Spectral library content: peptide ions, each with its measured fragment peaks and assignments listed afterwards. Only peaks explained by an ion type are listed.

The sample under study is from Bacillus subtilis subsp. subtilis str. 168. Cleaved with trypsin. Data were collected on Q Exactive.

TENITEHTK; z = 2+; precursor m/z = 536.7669
102.055	4	imm. E
110.072	12	imm. H
129.102	6	y1-H2O
147.113	7	y1
200.139	14	int. NI-CO
203.103	100	a2
228.133	4	int. NI
231.098	56	b2
239.114	6	int. HT
244.093	5	int. EN
248.160	7	y2
267.108	5	int. EH
345.139	22	b3
367.207	7	y3-H2O
368.156	7	int. TEH
385.220	18	y3
469.202	4	int. TEHT
496.252	4	y4-H2O
514.261	7	y4
597.299	8	y5-H2O
615.310	47	y5
728.393	13	y6
824.421	5	y7-H2O
825.406	11	y7-NH3
842.437	52	y7
Posterior probability: 0.99